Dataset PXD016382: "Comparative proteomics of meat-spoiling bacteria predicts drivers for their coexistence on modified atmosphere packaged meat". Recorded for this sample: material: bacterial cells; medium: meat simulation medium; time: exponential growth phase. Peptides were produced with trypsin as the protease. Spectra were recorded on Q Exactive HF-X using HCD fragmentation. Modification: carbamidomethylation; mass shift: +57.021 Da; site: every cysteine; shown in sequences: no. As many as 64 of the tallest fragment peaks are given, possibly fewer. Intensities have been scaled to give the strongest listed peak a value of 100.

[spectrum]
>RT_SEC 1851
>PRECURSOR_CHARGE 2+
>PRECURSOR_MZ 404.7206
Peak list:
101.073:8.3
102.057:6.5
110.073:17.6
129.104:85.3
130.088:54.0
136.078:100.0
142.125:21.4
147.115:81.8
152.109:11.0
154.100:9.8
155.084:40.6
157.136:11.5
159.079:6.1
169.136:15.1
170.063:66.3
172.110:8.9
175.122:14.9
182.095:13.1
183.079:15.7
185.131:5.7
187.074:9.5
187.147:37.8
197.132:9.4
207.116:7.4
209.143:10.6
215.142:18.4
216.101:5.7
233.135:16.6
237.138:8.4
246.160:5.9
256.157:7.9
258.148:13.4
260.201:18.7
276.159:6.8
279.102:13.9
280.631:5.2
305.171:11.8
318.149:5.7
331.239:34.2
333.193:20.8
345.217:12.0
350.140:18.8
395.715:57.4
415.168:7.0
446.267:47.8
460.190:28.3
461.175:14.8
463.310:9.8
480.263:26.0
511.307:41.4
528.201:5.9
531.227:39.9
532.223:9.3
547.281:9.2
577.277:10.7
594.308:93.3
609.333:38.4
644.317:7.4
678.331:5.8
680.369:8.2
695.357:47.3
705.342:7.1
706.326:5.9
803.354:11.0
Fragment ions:
147.115: y(1) +K
260.201: y(2) +L
331.239: y(3) +A
446.267: y(4) +D
609.333: y(5) +Y
305.171: y(5)²⁺
680.369: y(6) +A
129.104: y(1)-H2O
130.088: y(1)-NH3
182.095: b(2)-H2O
183.079: b(2)-NH3
460.190: b(4)-H2O
461.175: b(4)-NH3
531.227: b(5)-H2O
644.317: b(6)-H2O
101.073: a(1)
172.110: a(2)
395.715: prec-H2O²⁺
157.136: internal AL-CO
159.079: internal DA-CO
185.131: internal AL
187.074: internal DA
279.102: internal YD
350.140: internal AYD
136.078: imm(Y)
Proposed peptide: QAYDALK
Probability correct: 99%
Runners-up: nothing close
Mods: none
Molecular formula: C36H57N9O12
Theoretical neutral mass: 807.4127 Da
Bonds covered: 6 of 6
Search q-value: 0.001
Protein match: UPF0358 protein BTBSAS_30079 (ylaN, A0A1D2LHW6)
Residues: 10-16
Order not fixed by the main ion series: none